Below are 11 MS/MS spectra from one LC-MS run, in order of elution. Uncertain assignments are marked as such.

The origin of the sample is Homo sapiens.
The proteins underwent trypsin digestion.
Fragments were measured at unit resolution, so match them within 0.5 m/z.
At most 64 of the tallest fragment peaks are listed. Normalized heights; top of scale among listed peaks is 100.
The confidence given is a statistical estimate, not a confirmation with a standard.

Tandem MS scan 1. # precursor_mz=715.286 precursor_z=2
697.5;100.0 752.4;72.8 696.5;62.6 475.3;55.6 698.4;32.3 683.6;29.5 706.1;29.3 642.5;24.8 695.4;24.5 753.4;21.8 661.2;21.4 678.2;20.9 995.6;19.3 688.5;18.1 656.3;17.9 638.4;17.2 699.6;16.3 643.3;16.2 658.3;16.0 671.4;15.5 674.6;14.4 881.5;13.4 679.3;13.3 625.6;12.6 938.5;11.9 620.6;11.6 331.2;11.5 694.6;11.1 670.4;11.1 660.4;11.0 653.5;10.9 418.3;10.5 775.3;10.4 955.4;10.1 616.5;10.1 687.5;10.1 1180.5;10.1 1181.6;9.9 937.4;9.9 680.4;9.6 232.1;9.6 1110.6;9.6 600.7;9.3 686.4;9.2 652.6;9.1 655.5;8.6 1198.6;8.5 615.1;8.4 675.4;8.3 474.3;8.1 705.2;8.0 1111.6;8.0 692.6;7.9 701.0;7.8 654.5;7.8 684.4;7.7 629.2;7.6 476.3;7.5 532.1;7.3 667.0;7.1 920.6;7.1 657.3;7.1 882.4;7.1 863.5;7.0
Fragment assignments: 752.4 y8, 475.3 y5, 695.4 y7, 753.4 y8 iso1, 661.2 b6-NH3, 678.2 b6, 995.6 y10, 638.4 y6, 881.5 y9, 331.2 y3, 418.3 y4, 775.3 b8-NH3, 955.4 b9, 1180.5 b12-H2O, 937.4 b9-H2O, 232.1 y2, 1110.6 y11, 1198.6 b12, 1111.6 y11 iso1, 629.2 y12^2+, 476.3 y5 iso1, 532.1 b5-NH3, 882.4 y9 iso1, 863.5 y9-H2O
Best hit: DGM[+15.9949]DNQ[+0.9840]GGYGSVGR (prob. 95%)
Taxon: Homo sapiens
Stretches of unproven order: D1-G2, G13-R14

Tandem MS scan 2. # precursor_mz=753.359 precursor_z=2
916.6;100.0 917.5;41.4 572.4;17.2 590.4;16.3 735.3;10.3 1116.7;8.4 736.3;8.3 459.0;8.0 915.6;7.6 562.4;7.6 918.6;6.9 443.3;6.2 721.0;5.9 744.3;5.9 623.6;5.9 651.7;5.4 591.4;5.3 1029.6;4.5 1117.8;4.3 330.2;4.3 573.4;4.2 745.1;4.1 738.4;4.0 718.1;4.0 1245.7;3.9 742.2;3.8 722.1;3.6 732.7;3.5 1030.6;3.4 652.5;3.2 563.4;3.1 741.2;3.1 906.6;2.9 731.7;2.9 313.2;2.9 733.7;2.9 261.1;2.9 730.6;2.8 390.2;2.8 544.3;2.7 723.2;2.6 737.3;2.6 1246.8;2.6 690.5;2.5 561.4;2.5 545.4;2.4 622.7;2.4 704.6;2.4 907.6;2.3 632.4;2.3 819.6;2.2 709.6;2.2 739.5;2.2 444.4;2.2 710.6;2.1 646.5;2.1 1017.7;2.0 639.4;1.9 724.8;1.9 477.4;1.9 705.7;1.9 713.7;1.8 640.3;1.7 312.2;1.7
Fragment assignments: 916.6 y7, 917.5 y7 iso1, 572.4 b5-H2O, 590.4 b5, 1116.7 y9, 459.0 y7^2+, 562.4 a5, 591.4 b5 iso1, 1029.6 y8, 1117.8 y9 iso1, 1245.7 y10, 1030.6 y8 iso1, 390.2 b3, 544.3 y4-NH3, 1246.8 y10 iso1, 690.5 y5, 561.4 y4, 819.6 y6, 477.4 b4
Best hit: FLESLPEEEQQ[+0.9840]R (prob. 50%); FLESLPEEEQ[+0.9840]QR (prob. 50%)
The fragments leave the site open.
Taxon: Homo sapiens

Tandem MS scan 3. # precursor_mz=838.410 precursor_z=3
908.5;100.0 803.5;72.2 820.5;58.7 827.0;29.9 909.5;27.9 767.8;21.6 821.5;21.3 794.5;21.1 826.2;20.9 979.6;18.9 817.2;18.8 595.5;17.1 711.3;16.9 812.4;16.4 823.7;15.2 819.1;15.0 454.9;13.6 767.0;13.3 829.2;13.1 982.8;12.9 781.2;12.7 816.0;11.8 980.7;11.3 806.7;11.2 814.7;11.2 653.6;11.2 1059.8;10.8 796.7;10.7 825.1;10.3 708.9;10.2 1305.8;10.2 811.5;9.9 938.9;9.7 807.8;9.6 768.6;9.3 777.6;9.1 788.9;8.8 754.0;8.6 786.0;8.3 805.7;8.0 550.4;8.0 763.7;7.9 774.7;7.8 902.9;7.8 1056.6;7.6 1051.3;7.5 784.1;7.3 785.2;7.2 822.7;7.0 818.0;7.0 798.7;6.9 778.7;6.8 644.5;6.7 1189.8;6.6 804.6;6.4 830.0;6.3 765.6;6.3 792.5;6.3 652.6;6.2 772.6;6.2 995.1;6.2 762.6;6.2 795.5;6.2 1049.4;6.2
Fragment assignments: 908.5 y8, 803.5 b16^2+, 909.5 y8 iso1, 767.8 b15^2+, 794.5 b16-H2O^2+, 979.6 y9, 595.5 y11^2+, 711.3 b14^2+, 454.9 y8^2+, 767.0 y15^2+, 982.8 y19^2+, 980.7 y9 iso1, 938.9 y18^2+, 550.4 b5, 1189.8 y11, 652.6 y13^2+
Best hit: YLSSVSSQETQGGPLAP[+15.9949]M[+15.9949]TGTIEK (prob. 35%); anything else (prob. 65%)

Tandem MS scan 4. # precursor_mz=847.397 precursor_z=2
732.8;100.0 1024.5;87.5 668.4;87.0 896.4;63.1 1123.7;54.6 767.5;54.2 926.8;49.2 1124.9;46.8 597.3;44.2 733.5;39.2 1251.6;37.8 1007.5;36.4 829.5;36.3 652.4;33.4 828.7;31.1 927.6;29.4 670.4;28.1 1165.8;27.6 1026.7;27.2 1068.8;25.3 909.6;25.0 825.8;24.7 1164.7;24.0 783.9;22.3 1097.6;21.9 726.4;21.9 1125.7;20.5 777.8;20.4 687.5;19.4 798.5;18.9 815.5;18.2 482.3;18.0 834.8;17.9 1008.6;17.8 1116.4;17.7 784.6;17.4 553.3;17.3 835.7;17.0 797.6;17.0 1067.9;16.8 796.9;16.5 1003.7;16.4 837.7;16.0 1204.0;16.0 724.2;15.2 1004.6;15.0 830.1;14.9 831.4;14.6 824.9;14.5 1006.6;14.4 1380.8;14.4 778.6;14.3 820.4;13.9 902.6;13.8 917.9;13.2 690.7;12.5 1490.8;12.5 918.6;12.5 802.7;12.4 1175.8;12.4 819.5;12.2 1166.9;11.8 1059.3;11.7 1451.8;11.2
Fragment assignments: 1024.5 y9, 668.4 y6, 896.4 y8, 1123.7 y10, 767.5 y7, 1124.9 y10 iso1, 597.3 y5, 1251.6 y11, 1007.5 y9-NH3, 652.4 b6-H2O, 670.4 b6, 1026.7 b9, 909.6 b8-H2O, 1097.6 b10, 726.4 y13^2+, 798.5 b7, 482.3 y4, 553.3 b5-H2O, 1380.8 y12, 1490.8 b13, 1451.8 y13
Best hit: ELAQ[+0.9840]QVQQ[+0.9840]VADDYGK (prob. 85%); ELAQQ[+0.9840]VQQ[+0.9840]VADDYGK (prob. 10%)
The fragments leave the site open.
Taxon: Homo sapiens
Stretches of unproven order: E1-L2, D12-Y13, G14-K15

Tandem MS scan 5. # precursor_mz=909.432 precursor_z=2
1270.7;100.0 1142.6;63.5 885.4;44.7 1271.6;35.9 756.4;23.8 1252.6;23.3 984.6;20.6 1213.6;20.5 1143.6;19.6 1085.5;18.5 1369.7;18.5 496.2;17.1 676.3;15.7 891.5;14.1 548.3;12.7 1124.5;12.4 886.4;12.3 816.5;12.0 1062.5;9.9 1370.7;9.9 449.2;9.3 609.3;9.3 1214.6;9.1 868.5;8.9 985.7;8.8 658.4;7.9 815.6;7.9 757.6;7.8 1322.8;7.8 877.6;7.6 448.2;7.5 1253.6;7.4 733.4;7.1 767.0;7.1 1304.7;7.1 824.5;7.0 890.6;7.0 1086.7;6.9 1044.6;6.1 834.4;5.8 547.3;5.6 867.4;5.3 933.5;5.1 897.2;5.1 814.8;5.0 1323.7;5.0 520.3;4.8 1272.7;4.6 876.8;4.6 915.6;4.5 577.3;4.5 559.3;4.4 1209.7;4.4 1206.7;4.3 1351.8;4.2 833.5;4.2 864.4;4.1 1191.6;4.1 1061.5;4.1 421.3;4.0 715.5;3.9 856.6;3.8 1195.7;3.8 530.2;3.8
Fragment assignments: 1270.7 y12, 1142.6 y10, 885.4 y7, 1271.6 y12 iso1, 756.4 y6, 1252.6 y12-H2O, 984.6 y8, 1213.6 y11, 1143.6 y10 iso1, 1085.5 y9, 1369.7 y13, 496.2 y4, 676.3 b7, 548.3 b5, 1124.5 y10-H2O, 886.4 y7 iso1, 1062.5 b11, 1370.7 y13 iso1, 449.2 b4, 609.3 y5, 1214.6 y11 iso1, 985.7 y8 iso1, 658.4 b7-H2O, 757.6 y6 iso1, 1322.8 b13, 733.4 b8, 767.0 y14^2+, 1304.7 b13-H2O, 824.5 y15^2+, 1086.7 y9 iso1, 1044.6 b11-H2O, 834.4 b9, 867.4 y7-H2O, 933.5 b10, 1323.7 b13 iso1, 520.3 a5, 577.3 a6, 1209.7 b12, 1191.6 b12-H2O, 421.3 a4, 715.5 b8-H2O, 530.2 b5-H2O
Best hit: AVN[+0.9840]YVGAGTVEFIM[+15.9949]DSK (prob. 95%)
Taxon: Homo sapiens
Stretches of unproven order: A1-V2, M14-K17

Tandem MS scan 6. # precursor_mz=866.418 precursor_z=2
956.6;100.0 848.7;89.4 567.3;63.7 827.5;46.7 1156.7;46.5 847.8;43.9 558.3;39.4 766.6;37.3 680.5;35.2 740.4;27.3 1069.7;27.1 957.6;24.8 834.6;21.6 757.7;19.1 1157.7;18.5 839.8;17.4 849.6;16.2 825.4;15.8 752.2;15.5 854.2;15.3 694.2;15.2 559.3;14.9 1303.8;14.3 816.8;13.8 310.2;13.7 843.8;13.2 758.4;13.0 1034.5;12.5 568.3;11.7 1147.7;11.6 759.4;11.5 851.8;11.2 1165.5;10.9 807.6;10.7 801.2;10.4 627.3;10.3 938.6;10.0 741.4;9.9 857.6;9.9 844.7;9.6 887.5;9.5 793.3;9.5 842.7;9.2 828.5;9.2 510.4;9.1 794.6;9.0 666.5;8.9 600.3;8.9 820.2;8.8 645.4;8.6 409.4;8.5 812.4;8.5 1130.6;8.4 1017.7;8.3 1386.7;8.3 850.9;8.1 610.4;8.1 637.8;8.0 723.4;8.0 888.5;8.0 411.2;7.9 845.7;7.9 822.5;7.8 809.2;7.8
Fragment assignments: 956.6 y8, 567.3 y5, 827.5 y7, 1156.7 y10, 558.3 b6-H2O, 766.6 y14^2+, 680.5 y6, 1069.7 y9, 957.6 y8 iso1, 1157.7 y10 iso1, 1303.8 y11, 310.2 y2, 758.4 b8-H2O, 1034.5 b10-H2O, 568.3 y5 iso1, 1147.7 b11-H2O, 1165.5 b11, 938.6 y8-H2O, 857.6 precursor-H2O^2+, 887.5 b9-H2O, 828.5 y7 iso1, 510.4 y4, 645.4 b7-H2O, 409.4 y3, 411.2 b5-H2O
Best hit: EAGGNM[+15.9949]SIQ[+0.9840]FLGTVYK (prob. 99%)
Taxon: Homo sapiens
Stretches of unproven order: E1-A2, G3-N5, Y15-K16

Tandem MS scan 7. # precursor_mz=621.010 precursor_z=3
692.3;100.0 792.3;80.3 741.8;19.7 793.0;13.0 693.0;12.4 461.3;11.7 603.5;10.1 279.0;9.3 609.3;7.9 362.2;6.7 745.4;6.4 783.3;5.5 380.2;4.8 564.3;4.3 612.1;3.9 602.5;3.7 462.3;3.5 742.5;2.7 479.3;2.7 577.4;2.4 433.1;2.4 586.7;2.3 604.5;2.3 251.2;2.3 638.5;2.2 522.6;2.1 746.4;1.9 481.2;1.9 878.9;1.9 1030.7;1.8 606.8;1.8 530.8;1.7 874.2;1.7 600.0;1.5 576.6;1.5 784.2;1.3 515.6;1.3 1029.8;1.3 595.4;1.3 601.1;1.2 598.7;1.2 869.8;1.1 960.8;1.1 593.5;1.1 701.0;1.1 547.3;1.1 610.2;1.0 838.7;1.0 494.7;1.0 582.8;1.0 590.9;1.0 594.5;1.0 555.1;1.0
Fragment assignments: 692.3 y13^2+, 792.3 y15^2+, 741.8 y14^2+, 461.3 b4-H2O, 279.0 b2, 362.2 b3-H2O, 745.4 y7, 380.2 b3, 462.3 b4-H2O iso1, 479.3 b4, 251.2 a2, 746.4 y7 iso1
Best hit: DM[+31.9898]TVPILVSKPPVFTGK (prob. 85%); anything else (prob. 15%)
Taxon: Homo sapiens
Stretches of unproven order: D1-M2, P5-K10, P11-K17

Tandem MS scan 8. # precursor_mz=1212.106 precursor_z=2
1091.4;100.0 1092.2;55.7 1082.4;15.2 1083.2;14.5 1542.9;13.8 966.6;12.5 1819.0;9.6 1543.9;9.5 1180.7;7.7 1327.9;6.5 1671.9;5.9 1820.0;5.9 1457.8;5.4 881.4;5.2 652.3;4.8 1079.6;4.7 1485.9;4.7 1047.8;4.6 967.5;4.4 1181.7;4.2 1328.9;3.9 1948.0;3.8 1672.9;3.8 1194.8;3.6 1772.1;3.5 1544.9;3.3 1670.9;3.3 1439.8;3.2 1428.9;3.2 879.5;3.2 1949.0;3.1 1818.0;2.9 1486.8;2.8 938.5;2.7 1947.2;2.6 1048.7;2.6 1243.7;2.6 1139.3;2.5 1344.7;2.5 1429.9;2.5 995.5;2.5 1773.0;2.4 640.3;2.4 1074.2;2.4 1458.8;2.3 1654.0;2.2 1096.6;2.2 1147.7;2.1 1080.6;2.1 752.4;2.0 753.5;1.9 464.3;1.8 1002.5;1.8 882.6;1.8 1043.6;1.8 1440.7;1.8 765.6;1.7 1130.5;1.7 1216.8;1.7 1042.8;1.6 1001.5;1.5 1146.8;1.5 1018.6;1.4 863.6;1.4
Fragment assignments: 1091.4 y20^2+, 1082.4 b20^2+ or y20-H2O^2+, 1542.9 y15, 966.6 y9, 1819.0 y17, 1543.9 y15 iso1, 1180.7 y11, 1327.9 y12, 1671.9 y16, 1820.0 y17 iso1, 1457.8 b13, 881.4 b7, 652.3 y6, 1485.9 y14, 1181.7 y11 iso1, 1328.9 y12 iso1, 1948.0 y18, 1672.9 y16 iso1, 1439.8 b13-H2O, 1428.9 y13, 879.5 y8, 1949.0 y18 iso1, 1486.8 y14 iso1, 938.5 b8, 1243.7 b11, 1344.7 b12, 1429.9 y13 iso1, 995.5 b9, 1458.8 b13 iso1, 1654.0 y16-H2O, 1096.6 b10, 752.4 b6, 464.3 y4, 882.6 b7 iso1, 765.6 y7
Best hit: LQPHEFQ[+0.9840]GGTFTISNLGMFGIK (prob. 95%)
Taxon: Homo sapiens
Stretches of unproven order: L1-Q2, P3-H4, G17-M18, F19-K22

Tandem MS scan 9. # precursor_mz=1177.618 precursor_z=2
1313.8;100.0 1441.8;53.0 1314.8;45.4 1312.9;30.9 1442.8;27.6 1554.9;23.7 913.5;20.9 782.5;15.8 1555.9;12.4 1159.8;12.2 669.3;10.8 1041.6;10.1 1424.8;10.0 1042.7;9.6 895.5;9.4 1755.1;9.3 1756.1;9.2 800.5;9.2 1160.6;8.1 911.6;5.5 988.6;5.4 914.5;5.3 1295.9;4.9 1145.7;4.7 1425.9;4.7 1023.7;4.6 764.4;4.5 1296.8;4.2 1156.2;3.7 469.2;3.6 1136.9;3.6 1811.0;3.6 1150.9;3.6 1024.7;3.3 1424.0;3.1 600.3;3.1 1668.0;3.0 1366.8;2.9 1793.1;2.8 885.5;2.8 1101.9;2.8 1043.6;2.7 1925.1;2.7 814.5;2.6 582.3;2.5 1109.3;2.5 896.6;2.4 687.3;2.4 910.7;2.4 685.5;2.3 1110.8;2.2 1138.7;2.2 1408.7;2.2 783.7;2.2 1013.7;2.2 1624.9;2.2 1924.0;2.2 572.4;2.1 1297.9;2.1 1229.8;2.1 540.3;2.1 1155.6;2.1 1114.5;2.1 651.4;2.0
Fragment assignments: 1313.8 y12, 1441.8 y13, 1314.8 y12 iso1, 1442.8 y13 iso1, 1554.9 y14, 913.5 b8, 782.5 b7-H2O, 1555.9 y14 iso1, 669.3 b6-H2O, 1041.6 b9, 1424.8 y13-NH3, 895.5 b8-H2O, 1755.1 y16, 1756.1 y16 iso1, 800.5 b7, 988.6 y9, 914.5 b8 iso1, 1295.9 y12-H2O, 1425.9 y13-NH3 iso1, 1023.7 b9-H2O, 469.2 b4-H2O, 1811.0 b16, 1668.0 y15, 1366.8 b12, 1793.1 b16-H2O, 885.5 a8, 1925.1 b17 iso1, 582.3 b5-H2O, 896.6 b8-H2O iso1, 687.3 b6, 1110.8 a10, 1138.7 b10, 783.7 b7-H2O iso1, 1013.7 a9, 1624.9 b14, 1924.0 b17, 572.4 a5
Best hit: EVEEISLLQPQ[+0.9840]VEESVLNLGK (prob. 95%)
Taxon: Homo sapiens
Stretches of unproven order: E1-I5, Q11-V12, S15-V16, N18-K21

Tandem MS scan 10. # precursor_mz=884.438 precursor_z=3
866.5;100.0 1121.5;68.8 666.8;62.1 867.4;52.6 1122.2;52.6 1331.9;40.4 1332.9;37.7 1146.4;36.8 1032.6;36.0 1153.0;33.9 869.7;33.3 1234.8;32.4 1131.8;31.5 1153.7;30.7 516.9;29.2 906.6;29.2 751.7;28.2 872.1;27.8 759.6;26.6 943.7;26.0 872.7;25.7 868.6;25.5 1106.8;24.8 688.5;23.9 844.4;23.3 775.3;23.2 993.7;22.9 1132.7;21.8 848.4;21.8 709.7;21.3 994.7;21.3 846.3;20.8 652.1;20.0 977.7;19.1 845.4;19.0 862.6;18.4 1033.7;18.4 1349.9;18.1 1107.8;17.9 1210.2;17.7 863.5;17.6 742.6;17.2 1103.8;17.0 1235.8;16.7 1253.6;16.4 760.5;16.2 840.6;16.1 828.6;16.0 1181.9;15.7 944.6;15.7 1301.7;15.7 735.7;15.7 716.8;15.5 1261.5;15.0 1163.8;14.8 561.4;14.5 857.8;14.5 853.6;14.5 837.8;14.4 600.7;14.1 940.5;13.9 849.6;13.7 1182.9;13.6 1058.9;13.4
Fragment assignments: 1121.5 y21^2+, 1153.0 b21^2+, 1234.8 b11, 906.6 y8, 759.6 y7, 1106.8 y10, 688.5 y6, 709.7 y13^2+, 652.1 y12^2+, 977.7 y9, 1107.8 y10 iso1, 1103.8 b20^2+, 1235.8 b11 iso1, 760.5 y7 iso1
Best hit: FYVPPTQ[+0.9840]EDGVDPVEAFAQNVLSK (prob. 50%); FYVPPTQEDGVDPVEAFAQNVLSK selected as M+1 (prob. 5%); anything else (prob. 45%)
Deamidation and a 13C precursor both add about 1 Da.

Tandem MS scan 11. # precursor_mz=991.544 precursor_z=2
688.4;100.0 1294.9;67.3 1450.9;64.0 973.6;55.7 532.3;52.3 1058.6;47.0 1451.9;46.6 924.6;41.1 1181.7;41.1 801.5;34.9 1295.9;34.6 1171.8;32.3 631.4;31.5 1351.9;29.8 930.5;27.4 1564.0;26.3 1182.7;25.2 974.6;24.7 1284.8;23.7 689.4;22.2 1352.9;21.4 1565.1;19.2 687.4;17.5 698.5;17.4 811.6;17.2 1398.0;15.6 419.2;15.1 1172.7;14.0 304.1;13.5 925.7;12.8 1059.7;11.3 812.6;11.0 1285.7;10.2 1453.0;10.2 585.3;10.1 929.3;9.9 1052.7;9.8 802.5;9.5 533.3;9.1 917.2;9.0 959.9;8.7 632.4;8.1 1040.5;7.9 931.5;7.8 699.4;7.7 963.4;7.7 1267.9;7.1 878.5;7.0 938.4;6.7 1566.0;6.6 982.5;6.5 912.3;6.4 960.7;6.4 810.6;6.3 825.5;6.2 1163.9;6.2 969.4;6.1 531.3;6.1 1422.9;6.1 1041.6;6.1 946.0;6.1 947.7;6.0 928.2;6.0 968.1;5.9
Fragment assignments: 688.4 y6, 1294.9 b12, 1450.9 b14, 532.3 y4, 1058.6 y9, 1451.9 b14 iso1, 924.6 b9, 1181.7 b11, 801.5 y7, 1295.9 b12 iso1, 1171.8 y10, 631.4 y5, 1351.9 b13, 930.5 y8, 1564.0 b15, 1182.7 b11 iso1, 1284.8 y11, 689.4 y6 iso1, 1352.9 b13 iso1, 1565.1 b15 iso1, 698.5 b7, 811.6 b8, 1398.0 y12, 419.2 y3, 1172.7 y10 iso1, 304.1 y2, 925.7 b9 iso1, 1059.7 y9 iso1, 812.6 b8 iso1, 1285.7 y11 iso1, 585.3 b6, 1052.7 b10, 802.5 y7 iso1, 533.3 y4 iso1, 632.4 y5 iso1, 1040.5 y9-H2O, 931.5 y8 iso1, 1422.9 a14
Best hit: AVDEAVILLQEIGVLDQ[+0.9840]R (prob. 95%)
Taxon: Homo sapiens
Stretches of unproven order: A1-V6, Q17-R18